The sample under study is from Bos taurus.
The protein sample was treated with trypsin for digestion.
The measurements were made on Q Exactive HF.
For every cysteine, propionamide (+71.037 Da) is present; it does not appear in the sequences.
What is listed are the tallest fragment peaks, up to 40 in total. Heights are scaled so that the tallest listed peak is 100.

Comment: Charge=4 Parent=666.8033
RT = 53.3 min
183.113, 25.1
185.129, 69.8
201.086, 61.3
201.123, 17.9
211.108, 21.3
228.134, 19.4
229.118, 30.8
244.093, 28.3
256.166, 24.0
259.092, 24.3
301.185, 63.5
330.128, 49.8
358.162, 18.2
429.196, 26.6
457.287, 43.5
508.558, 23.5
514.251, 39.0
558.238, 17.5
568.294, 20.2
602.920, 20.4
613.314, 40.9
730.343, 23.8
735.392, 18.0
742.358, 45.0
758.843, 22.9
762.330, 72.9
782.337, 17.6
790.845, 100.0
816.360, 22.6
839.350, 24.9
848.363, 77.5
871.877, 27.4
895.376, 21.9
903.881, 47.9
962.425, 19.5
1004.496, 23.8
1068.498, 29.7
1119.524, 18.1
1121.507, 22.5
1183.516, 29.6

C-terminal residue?
K = lysine.

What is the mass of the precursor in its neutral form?
By the relation M = (m/z − 1.00728) × 4, M is 2663.184 Da.

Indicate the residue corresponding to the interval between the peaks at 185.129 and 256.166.
The step is 71.037; alanine (A) has residue mass 71.037 and matches it.

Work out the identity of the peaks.
301.185 [y3]; 457.287 [y4]; 735.392 [y6]; 1068.498 [y9]; 1183.516 [y10]; 762.330 [y13++]; 508.558 [y13+++]; 790.845 [y14++]; 848.363 [y15++]; 185.129 [b2]; 256.166 [b3]; 514.251 [b5]; 613.314 [b6]; 742.358 [b7]; 1004.496 [y9-CH4SO]; 1119.524 [y10-CH4SO]; 758.843 [y14-CH4SO++]; 782.337 [y14-NH3++]; 816.360 [y15-CH4SO++]; 839.350 [y15-H2O++]; 903.881 [y16-NH3++]; 201.086 [internal AE]; 201.123 [internal EV-CO]; 211.108 [internal EV-H2O]; 228.134 [internal VQ]; 229.118 [internal EV]; 244.093 [internal QD]; 259.092 [internal EE]; 330.128 [internal AEE]; 358.162 [internal EEV]; 429.196 [internal AEEV]

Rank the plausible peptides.
ALAEEVEVQDGPNEDGEM(ox)FMRPGK
Estimated confidence: 95%

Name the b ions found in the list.
b2, b3, b5, b6 and b7.

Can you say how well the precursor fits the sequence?
theoretical_mz=666.8034; error=-0.1 ppm.

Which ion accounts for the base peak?
The peak at m/z 790.845 belongs to y14++, i.e. the last 14 residues (GPNEDGEMFMRPGK), charge 2+.

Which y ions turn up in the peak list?
y3, y4, y6, y9, y10, y13, y14 and y15.